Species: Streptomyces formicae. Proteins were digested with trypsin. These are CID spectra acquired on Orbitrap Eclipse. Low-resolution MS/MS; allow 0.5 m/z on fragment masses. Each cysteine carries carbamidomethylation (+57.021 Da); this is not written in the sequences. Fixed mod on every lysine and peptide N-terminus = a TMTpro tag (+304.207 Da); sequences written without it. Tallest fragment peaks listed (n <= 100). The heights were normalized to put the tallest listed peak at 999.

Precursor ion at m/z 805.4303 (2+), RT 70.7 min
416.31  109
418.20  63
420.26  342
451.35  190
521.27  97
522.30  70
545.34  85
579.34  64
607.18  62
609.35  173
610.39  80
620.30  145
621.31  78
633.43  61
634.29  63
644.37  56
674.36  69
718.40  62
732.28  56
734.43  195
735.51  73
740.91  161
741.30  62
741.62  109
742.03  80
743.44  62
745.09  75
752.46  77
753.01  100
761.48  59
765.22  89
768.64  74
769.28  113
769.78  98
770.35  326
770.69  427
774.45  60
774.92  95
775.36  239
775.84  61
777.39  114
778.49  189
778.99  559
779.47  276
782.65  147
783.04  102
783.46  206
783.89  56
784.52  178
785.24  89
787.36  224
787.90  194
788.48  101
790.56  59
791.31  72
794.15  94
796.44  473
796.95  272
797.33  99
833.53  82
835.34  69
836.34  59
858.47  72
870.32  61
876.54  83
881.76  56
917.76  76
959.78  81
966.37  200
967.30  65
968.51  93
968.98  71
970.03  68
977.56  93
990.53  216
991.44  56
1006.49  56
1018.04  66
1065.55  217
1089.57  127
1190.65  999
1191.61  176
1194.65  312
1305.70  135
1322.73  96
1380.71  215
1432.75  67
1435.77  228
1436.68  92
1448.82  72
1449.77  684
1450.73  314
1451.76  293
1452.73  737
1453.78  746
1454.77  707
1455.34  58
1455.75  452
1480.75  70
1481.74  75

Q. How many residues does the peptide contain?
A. 11 amino acid residues.

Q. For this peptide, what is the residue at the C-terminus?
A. The residue is arginine (R).

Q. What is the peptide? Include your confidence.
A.
1. DTVNTMVEQLR (confidence 99%)

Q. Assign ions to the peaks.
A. {"416.31": "y3", "420.26": "b1", "521.27": "b2", "545.34": "y4", "620.30": "b3", "621.31": "b3+i", "644.37": "y5", "734.43": "b4", "735.51": "b4+i", "775.36": "y6", "796.44": "precursor-H2O^2", "835.34": "b5", "858.47": "y7-H2O", "876.54": "y7", "966.37": "b6", "967.30": "b6+i", "990.53": "y8", "991.44": "y8+i", "1065.55": "b7", "1089.57": "y9", "1190.65": "y10", "1191.61": "y10+i", "1194.65": "b8", "1305.70": "b9-NH3", "1322.73": "b9", "1435.77": "b10", "1436.68": "b10+i"}